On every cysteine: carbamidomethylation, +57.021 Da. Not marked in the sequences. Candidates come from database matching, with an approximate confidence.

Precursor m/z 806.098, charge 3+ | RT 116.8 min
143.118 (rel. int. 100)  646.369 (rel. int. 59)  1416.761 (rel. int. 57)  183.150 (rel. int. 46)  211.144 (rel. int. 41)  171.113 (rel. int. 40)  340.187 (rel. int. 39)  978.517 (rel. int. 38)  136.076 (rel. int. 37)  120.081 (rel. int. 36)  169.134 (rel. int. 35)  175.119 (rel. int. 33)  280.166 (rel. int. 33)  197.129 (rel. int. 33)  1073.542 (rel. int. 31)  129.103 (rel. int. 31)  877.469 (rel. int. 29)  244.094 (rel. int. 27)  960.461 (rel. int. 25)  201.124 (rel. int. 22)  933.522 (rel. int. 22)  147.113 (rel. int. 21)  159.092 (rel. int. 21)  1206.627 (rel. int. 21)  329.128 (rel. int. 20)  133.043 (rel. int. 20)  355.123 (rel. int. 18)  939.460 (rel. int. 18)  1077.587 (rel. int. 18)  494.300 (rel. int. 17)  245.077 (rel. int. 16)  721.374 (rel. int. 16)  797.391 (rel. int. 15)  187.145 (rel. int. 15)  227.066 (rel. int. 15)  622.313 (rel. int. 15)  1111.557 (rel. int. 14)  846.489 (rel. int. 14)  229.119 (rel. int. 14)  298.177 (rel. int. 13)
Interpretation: HYGPQTLYLPVTLSSIPVFQR [high]
Theoretical neutral mass: 2415.2951 Da; From protein: Glucosidase II alpha subunit (GANAB, A0ABI8ARR4); Residues: 785-805
Labelled peaks:
143.118 (rel. int. 100)(unassigned)  646.369 (rel. int. 59)(y5)  1416.761 (rel. int. 57)(unassigned)  183.150 (rel. int. 46)(unassigned)  211.144 (rel. int. 41)(unassigned)  171.113 (rel. int. 40)(unassigned)  340.187 (rel. int. 39)(unassigned)  978.517 (rel. int. 38)(unassigned)  136.076 (rel. int. 37)(immonium Y)  120.081 (rel. int. 36)(immonium F)  169.134 (rel. int. 35)(unassigned)  175.119 (rel. int. 33)(y1)  280.166 (rel. int. 33)(int. PVT-H2O)  197.129 (rel. int. 33)(unassigned)  1073.542 (rel. int. 31)(b9)  129.103 (rel. int. 31)(unassigned)  877.469 (rel. int. 29)(b16-NH3++)  244.094 (rel. int. 27)(unassigned)  960.461 (rel. int. 25)(b8)  201.124 (rel. int. 22)(unassigned)  933.522 (rel. int. 22)(y8)  147.113 (rel. int. 21)(unassigned)  159.092 (rel. int. 21)(unassigned)  1206.627 (rel. int. 21)(unassigned)  329.128 (rel. int. 20)(unassigned)  133.043 (rel. int. 20)(unassigned)  355.123 (rel. int. 18)(unassigned)  939.460 (rel. int. 18)(unassigned)  1077.587 (rel. int. 18)(unassigned)  494.300 (rel. int. 17)(unassigned)  245.077 (rel. int. 16)(unassigned)  721.374 (rel. int. 16)(unassigned)  797.391 (rel. int. 15)(b7)  187.145 (rel. int. 15)(unassigned)  227.066 (rel. int. 15)(unassigned)  622.313 (rel. int. 15)(unassigned)  1111.557 (rel. int. 14)(unassigned)  846.489 (rel. int. 14)(y7)  229.119 (rel. int. 14)(unassigned)  298.177 (rel. int. 13)(int. PVT)
Probably co-isolated: GIEDEQDLVPLEVTGVVFHYR, 3+, precursor 805.75. Ions: 171.113 b2; 622.313 y4; 978.517 y8; 1077.587 y9; 1206.627 y10; 1416.761 y12

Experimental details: The sample analysed here came from Felis catus. Conditions of this sample: material: brain tissue; health: healthy. Protein cleavage by trypsin. Run on Q Exactive HF, fragmented with HCD.